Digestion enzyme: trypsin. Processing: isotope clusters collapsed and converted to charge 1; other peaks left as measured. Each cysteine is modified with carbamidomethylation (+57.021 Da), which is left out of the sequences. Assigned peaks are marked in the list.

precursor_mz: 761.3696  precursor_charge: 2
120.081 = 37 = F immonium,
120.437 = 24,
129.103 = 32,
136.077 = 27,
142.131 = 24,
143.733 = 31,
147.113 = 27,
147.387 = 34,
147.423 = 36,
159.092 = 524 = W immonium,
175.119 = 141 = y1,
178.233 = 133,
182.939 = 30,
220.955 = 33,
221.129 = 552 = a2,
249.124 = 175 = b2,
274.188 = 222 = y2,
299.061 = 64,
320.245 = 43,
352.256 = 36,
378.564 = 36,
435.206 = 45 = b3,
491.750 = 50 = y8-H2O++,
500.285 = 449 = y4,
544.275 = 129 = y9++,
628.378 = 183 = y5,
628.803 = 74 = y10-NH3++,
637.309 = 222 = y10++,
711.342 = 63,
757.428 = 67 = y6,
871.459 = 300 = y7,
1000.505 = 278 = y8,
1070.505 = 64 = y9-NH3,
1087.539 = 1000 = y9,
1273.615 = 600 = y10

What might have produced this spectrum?
1) TFWSENEKPEVR (very strong)

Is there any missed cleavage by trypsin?
Zero missed sites.

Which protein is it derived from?
Sequestosome-1-like isoform X1 (LOC113496361, A0A7E5VT66, Trichoplusia ni), residues 11 to 22.

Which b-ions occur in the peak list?
b2 and b3.

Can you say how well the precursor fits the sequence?
The m/z should be 761.3703 in theory, so the error is -0.9 ppm.